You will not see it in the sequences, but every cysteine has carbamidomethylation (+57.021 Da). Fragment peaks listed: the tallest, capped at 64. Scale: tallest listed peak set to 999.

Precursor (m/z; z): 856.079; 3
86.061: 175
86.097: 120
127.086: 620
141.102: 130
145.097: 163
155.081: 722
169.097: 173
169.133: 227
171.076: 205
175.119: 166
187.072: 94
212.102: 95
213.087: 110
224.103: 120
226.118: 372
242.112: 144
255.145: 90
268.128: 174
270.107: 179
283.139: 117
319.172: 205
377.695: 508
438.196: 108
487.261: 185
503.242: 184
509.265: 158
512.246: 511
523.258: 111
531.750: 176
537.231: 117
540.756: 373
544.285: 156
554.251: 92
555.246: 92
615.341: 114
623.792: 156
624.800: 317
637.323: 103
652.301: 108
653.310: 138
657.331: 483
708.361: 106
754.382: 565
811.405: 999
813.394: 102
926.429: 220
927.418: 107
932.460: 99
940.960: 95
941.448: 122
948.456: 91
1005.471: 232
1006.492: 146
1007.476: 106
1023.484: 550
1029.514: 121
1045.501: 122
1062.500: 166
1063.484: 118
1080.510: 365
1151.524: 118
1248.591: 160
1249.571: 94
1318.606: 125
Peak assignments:
175.119: y1
187.072: b2
319.172: y3
487.261: y5
537.231: b6-17
544.285: y6
554.251: b6
624.800: y14^2+
653.310: y15^2+
1007.476: y11
1045.501: b12-17
1151.524: y13
1248.591: y14
ID: GENGPVGPTGPVGAAGPSGPN(deam)GPPGPAGSR (0.75) or something else (0.25)

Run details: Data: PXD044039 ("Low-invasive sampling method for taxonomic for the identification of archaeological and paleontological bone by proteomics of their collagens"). The proteins had been digested by trypsin. Instrument: Q Exactive Plus.